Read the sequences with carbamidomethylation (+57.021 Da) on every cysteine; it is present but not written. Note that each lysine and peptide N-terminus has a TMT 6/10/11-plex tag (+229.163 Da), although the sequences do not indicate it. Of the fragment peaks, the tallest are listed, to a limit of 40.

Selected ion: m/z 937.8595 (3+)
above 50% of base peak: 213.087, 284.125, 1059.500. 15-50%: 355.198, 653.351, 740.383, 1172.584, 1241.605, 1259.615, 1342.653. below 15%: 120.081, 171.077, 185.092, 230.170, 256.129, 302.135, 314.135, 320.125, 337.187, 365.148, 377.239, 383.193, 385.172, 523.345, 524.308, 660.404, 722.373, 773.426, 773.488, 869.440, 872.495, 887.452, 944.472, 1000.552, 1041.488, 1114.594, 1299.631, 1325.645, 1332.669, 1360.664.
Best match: VELSDVQNPAISITENVLHFK - strong, 90%
Chemical formula: C121[13C]8H209N29[15N]2O38 | Backbone bonds with an ion: 7 of 20 | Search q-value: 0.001 | Protein's organism: Homo sapiens | Stretches of unproven order: V1-D5, P9-V17, F20-K21
Fragment annotation:
- 523.345: y2
- 660.404: y3
- 773.488: y4
- 773.426: b5
- 872.495: b6
- 1000.552: b7
- 1114.594: b8
- 120.081: immonium F
- 230.170: intact tag

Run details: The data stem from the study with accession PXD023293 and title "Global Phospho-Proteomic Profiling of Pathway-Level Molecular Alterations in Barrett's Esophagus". Sample species: Homo sapiens. Sample details: material: esophageal biopsy; multiplexed: Barrett's esophagus, paired adjacent normal and non-Barrett's control biopsies. Cleaved with trypsin. Analysis was carried out on Q Exactive HF-X. Note that fragments of known charge are reported as if singly charged.